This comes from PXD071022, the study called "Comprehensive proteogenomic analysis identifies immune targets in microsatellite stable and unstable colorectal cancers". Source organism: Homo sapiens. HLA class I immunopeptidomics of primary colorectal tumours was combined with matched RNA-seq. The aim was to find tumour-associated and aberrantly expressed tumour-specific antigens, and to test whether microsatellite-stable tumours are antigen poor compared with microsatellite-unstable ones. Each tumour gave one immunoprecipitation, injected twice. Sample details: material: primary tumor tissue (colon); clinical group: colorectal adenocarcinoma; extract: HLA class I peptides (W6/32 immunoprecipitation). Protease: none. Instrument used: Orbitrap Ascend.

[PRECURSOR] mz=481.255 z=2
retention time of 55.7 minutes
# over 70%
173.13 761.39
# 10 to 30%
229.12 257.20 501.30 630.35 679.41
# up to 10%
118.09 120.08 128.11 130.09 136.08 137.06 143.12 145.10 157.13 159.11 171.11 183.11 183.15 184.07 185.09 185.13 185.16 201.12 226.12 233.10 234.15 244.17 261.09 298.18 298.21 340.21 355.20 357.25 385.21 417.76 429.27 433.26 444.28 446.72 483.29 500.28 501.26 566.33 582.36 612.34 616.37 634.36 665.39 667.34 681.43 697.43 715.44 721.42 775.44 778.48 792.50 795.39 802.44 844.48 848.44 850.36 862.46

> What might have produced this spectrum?
SIMEGPLSK
Match confidence: 0.99

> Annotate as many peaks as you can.
y1-NH3+ 130.09, a2+ 173.13, b2-H2O+ 183.11, b2+ 201.12, ME-CO internal 233.10, y2+ 234.15, ME internal 261.09, PLS internal 298.18, GPLS internal 355.20, y4+ 444.28, y5-H2O+ 483.29, y5+ 501.30, y6-H2O+ 612.34, y6+ 630.35, y7+ 761.39

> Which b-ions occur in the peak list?
b2.

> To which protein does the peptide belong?
Oxysterol-binding protein-related protein 9 (OSBPL9, Q96SU4), residues 3 to 11.